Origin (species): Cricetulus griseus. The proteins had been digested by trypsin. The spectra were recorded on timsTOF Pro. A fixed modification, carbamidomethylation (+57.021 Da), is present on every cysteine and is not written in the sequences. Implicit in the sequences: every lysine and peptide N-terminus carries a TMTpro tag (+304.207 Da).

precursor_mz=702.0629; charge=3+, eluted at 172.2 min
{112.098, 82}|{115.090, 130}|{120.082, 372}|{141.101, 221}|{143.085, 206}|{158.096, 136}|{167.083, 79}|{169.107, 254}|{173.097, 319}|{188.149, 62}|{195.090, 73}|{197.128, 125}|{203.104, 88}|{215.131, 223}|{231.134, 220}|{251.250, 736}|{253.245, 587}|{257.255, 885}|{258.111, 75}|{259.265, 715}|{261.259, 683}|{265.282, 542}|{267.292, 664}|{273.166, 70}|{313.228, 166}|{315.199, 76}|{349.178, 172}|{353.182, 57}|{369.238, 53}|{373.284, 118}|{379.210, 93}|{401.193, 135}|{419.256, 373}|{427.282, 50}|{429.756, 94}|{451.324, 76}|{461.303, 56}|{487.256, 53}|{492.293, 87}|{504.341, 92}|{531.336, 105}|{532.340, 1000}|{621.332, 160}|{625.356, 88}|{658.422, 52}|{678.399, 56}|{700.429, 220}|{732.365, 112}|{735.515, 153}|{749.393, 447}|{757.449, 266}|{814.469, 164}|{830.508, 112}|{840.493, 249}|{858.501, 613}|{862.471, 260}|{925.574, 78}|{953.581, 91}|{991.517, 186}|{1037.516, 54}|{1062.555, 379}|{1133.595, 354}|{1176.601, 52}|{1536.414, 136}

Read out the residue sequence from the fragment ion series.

The precursor at m/z 702.0629, charge 3+, has a neutral mass of 2103.167 Da.

Take water plus a proton (19.018) as the start and read the y series from the C-terminus:
y? 379.210: +360.192 = an unassigned stretch
y? 492.293: +113.083 = L/I
y? 621.332: +129.039 = E
y? 749.393: +128.061 = Q
y? 862.471: +113.078 = L/I
y? 991.517: +129.046 = E
y? 1062.555: +71.038 = A
y? 1133.595: +71.040 = A
Difference between MH+ and the last y ion: 970.58 = an unassigned stretch

b series, N-terminal end first, starting from the mass of a proton (1.007):
b1 419.256: +418.249 = N with the terminal +304.21
b2 532.340: +113.084 = L/I
b4 700.429: +168.089 = a gap that could be A + P
b5 757.449: +57.020 = G
b6 858.501: +101.052 = T

Given the precursor mass, the b ion at 858.501 and the y ion at 1133.595 break bonds that are 113.09 apart: L/I

Combined: NL{168.089}GTLAAELQEL{360.192}. These steps give only the mass of each gap. L is written for L/I.

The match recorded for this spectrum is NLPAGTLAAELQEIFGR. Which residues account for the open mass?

- PA: calculated 168.090, observed 168.089
- FGR: calculated 360.191, observed 360.192
The peptide's calculated mass is 2103.165 Da.

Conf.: 0.99
Fragment assignments:
- imm(F), 120.08
- y3, 379.21
- b1, 419.26
- y8-H2O 2+, 487.26
- y4, 492.29
- a2, 504.34
- b2, 532.34
- y5, 621.33
- b4, 700.43
- y6-NH3, 732.37
- y6, 749.39
- b5, 757.45
- a6, 830.51
- b6-H2O, 840.49
- b6, 858.50
- y7, 862.47
- b7-H2O, 953.58
- y8, 991.52
- y9, 1062.56
- y10, 1133.60